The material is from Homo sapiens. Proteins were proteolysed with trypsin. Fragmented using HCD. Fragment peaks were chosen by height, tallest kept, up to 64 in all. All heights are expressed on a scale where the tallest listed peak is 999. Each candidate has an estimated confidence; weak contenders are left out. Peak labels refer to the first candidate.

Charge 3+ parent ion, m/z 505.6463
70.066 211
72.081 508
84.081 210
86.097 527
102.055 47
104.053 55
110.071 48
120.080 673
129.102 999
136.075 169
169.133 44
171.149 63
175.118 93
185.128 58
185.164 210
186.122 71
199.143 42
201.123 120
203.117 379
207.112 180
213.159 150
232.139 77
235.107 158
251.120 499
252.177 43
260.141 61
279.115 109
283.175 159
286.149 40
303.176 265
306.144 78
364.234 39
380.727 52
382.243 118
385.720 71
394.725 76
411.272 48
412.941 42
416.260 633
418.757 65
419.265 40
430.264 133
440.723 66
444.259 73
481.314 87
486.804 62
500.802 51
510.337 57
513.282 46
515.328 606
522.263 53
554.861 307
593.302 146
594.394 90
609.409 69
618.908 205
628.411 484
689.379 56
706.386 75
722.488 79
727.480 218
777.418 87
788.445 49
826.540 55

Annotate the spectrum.
70.07  Imm-P
72.08  Imm-V
84.08  Imm-K-NH3
86.10  Imm-L/I
104.05  Imm-M
120.08  Imm-F
171.15  VV-CO internal
175.12  y1
185.13  LA internal
185.16  VL-CO internal
186.12  GK internal
199.14  VV internal
213.16  VL internal
232.14  y2
251.12  a2
260.14  MK internal
279.12  b2
283.18  KPG internal
286.15  y3-NH3
303.18  y3
382.24  PGKV internal
385.72  b7-H2O^2
394.73  b7^2
411.27  KPGK internal
412.94  y12^3
416.26  y4
444.26  b8^2
481.31  PGKVV internal
500.80  b9^2
515.33  y5
554.86  y11^2
594.39  PGKVVL internal
618.91  y12^2
628.41  y6
689.38  b6
727.48  y7
788.45  b7
826.54  y8

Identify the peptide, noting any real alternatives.
FMKPGKVVLVLAGR
Estimated probability: 99%
Runners-up: none close